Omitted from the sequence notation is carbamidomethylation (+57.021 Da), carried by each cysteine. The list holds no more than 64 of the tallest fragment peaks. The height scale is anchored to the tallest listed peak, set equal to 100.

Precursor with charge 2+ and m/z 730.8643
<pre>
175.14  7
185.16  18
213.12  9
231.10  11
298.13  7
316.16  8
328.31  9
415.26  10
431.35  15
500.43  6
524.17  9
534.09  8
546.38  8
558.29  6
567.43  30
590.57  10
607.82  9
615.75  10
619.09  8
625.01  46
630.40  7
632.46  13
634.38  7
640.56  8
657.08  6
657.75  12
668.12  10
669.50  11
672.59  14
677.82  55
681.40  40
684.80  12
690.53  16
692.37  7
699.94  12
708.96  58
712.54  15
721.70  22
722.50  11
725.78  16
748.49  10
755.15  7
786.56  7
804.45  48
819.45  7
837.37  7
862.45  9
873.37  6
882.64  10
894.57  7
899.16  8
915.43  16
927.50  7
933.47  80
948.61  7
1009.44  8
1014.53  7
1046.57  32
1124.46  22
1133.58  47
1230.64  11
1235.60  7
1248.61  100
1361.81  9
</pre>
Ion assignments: 175.14 -> y1; 431.35 -> y3; 546.38 -> y4; 804.45 -> y6; 933.47 -> y7; 1046.57 -> y8; 1133.58 -> y9; 567.43 -> y9^2; 1248.61 -> y10; 625.01 -> y10^2; 1361.81 -> y11; 681.40 -> y11^2; 213.12 -> b2; 328.31 -> b3; 415.26 -> b4; 915.43 -> b8; 558.29 -> y9-18^2; 1230.64 -> y10-18; 672.59 -> y11-18^2; 185.16 -> a2; 500.43 -> a5
Sequences that fit:
#1 VLDSLEEEDKQR (0.99)
Molecular formula: C60H101N17O25; Calculated mass: 1459.7155 Da; Precursor error: -1.0 ppm; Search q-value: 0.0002; Measured neutral mass: 1459.714 Da; Order not shown by the fragments: K10-Q11

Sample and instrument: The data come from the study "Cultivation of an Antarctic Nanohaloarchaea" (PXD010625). Recorded for this sample: run type: fraction series; organism: Candidatus Nanohaloarchaeum antarcticus with Halorubrum lacusprofundi (enrichment co-culture); material: cells (whole cell protein extract); extract: SDS-PAGE gel slice, in-gel trypsin digest; fraction: gel slice 95-175 kDa. Proteins were cut into peptides with trypsin. Note that the instrument was Orbitrap Fusion Lumos. Fragments were measured at unit resolution, so match them within 0.5 m/z.